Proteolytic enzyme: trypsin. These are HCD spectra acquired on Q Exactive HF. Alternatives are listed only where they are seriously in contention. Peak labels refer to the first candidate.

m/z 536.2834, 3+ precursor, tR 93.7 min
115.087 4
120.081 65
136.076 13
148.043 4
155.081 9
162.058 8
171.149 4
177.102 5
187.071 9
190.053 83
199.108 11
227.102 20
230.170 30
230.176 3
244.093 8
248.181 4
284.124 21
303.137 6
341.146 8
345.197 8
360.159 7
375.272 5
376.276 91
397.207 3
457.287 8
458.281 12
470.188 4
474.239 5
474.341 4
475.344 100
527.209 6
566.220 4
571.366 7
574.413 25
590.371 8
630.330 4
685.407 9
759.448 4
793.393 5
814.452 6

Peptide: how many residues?
It contains 13 residues.

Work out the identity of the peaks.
[(376.276, "y1+"), (475.344, "y2+"), (574.413, "y3+"), (190.053, "b1+"), (303.137, "b2+"), (360.159, "b3+"), (162.058, "a1+"), (155.081, "internal-GP"), (187.071, "internal-EG"), (199.108, "internal-PE-CO"), (227.102, "internal-PE"), (244.093, "internal-EGG"), (284.124, "internal-GPE"), (341.146, "internal-GPEG"), (397.207, "internal-LGPE"), (470.188, "internal-PEGGE"), (527.209, "internal-PEGGEG"), (120.081, "immonium F"), (230.170, "whole tag")]

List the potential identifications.
[Acetyl]-M[Oxidation]LGPEGGEGFVVK[TMT6plex]
Posterior probability: 99%

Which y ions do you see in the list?
y1, y2 and y3.

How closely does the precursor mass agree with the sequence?
By calculation the m/z is 536.2831, which means an error of +0.5 ppm.

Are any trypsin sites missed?
Missed sites: 0.